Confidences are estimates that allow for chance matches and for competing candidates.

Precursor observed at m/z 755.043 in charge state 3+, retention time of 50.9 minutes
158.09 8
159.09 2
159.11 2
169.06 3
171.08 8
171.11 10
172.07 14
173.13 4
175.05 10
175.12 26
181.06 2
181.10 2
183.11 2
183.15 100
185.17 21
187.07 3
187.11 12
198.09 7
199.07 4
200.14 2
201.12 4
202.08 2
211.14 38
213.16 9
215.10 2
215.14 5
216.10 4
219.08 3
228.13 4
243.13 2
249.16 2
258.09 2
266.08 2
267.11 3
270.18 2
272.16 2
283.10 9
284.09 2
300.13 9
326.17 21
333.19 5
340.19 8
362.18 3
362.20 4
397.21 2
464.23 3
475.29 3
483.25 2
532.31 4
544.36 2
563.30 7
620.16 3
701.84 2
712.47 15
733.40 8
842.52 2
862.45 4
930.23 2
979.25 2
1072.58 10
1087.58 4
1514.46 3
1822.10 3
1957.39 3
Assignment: NGQSVDTSMGLTPLEGLVMGTR, probable
Formula: C93H159N27O34S2 | Theoretical neutral mass: 2262.0984 Da | Bonds covered: 9 of 21 | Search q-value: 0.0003 | From protein: Acetate kinase (ackA, A0A191W4S3) | Protein positions: 218-239 | Taxon: Vibrio anguillarum
Ions assigned: 175.12: y(1) | 172.07: b(2) | 1072.58: y(10) | 300.13: b(3) | 283.10: b(3)-NH3 | 733.40: y(7) | 340.19: PLE internal | 158.09: y(1)-NH3 | 563.30: y(5) | 333.19: y(3) | 862.45: y(8) | 464.23: y(4) | 397.21: PLEG internal | 270.18: GLV internal | 272.16: GLT internal

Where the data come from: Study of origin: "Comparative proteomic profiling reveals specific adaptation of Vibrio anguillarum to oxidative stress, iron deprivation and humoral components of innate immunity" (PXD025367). In terms of species, the sample is from Vibrio anguillarum. Digestion: trypsin. The instrument in this experiment was Q Exactive; ions were fragmented by HCD.